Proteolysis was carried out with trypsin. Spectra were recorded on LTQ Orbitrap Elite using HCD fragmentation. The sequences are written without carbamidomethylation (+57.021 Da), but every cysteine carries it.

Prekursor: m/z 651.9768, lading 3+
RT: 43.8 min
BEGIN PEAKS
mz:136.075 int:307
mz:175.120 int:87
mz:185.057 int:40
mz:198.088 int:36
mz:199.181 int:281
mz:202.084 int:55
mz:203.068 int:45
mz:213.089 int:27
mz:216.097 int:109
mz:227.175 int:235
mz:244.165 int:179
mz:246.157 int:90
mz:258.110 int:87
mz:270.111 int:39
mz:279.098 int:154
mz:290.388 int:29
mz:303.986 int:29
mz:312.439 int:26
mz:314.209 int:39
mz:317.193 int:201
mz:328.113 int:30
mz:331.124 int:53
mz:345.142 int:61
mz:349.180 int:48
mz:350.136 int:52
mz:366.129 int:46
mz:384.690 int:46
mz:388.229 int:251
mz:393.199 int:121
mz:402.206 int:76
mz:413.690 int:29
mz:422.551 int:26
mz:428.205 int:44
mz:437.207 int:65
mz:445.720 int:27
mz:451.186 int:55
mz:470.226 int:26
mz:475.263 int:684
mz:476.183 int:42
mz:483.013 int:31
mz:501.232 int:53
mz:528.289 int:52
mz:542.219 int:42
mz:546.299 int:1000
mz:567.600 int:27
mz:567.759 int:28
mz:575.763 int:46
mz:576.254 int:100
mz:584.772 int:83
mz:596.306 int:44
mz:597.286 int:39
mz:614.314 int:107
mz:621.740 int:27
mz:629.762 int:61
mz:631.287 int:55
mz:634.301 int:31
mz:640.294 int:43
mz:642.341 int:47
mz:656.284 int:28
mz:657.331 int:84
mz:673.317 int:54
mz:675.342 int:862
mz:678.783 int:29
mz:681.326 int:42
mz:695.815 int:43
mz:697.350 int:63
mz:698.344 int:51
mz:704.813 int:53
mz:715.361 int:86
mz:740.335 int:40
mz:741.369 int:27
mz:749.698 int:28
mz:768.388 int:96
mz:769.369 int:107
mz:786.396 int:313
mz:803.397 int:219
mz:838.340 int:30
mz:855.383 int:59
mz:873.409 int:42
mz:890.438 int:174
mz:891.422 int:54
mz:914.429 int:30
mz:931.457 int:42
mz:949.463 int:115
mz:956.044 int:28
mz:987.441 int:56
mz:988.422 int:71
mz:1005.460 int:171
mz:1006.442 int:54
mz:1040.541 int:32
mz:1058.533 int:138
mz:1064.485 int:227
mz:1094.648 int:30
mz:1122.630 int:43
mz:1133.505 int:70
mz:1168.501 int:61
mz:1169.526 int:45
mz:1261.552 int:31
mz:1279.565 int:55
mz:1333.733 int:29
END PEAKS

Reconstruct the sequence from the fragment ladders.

The precursor is at m/z 651.9768, its charge is 3+, and its neutral mass is 1952.909 Da.

y ladder from the C-terminus, baseline water + proton = 19.018:
y1 175.120: +156.102 = R
y2 246.157: +71.037 = A
y3 317.193: +71.036 = A
y4 388.229: +71.036 = A
y5 475.263: +87.034 = S
y6 546.299: +71.036 = A
y7 675.342: +129.043 = E
y8 803.397: +128.055 = Q
y9 890.438: +87.041 = S
y10 1005.460: +115.022 = D
Spacing between the final y ion and MH+: 948.46 = unidentified residues

b ladder, starting at 1.007 for a proton, read from the N-terminus:
b2 227.175: +226.168 = a mass that would fit L/I + L/I
b3 314.209: +87.034 = S
b ion 614.314: +300.105 = a mass that would fit H + Y, or N + W
b ion 715.361: +101.047 = T
b ion 786.396: +71.035 = A
b ion 949.463: +163.067 = Y
b ion 1064.485: +115.022 = D
b ion 1279.565: +215.080 = a mass that would fit N + T, or Q + S

Together the steps give [226.168]S[300.105]TAYDSQEASAAAR, with each open stretch written as its mass.

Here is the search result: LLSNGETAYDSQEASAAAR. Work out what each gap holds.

226.168 = LL (calculated 226.168)
300.105 = NGE (calculated 300.107)
Total: 1952.908 Da calculated, 1952.909 Da from the precursor.

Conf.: 0.99
Fragment ions: 136.075 imm Y | 175.120 y1 | 198.088 int SQ-H2O | 199.181 a2 | 202.084 int SN | 216.097 int SQ | 227.175 b2 | 246.157 y2 | 258.110 int QE | 279.098 int YD | 314.209 b3 | 317.193 y3 | 331.124 int DSQ | 345.142 int SQE | 350.136 int AYD | 366.129 int YDS | 388.229 y4 | 393.199 y8-H2O++ | 402.206 y8++ | 437.207 y9-NH3++ | 445.720 y9++ | 451.186 int TAYD | 475.263 y5 | 528.289 y6-H2O | 546.299 y6 | 575.763 y11-H2O++ | 576.254 y11-NH3++ | 584.772 y11++ | 596.306 b6-H2O | 597.286 b6-NH3 | 614.314 b6 | 657.331 y7-H2O | 675.342 y7 | 697.350 b7-H2O | 698.344 b7-NH3 | 715.361 b7 | 768.388 b8-H2O | 769.369 b8-NH3 | 786.396 b8 | 803.397 y8 | 855.383 y17-H2O++ | 873.409 y9-NH3 | 890.438 y9 | 931.457 b9-H2O | 949.463 b9 | 987.441 y10-H2O | 988.422 y10-NH3 | 1005.460 y10 | 1064.485 b10 | 1133.505 b11-H2O | 1261.552 b12-H2O | 1279.565 b12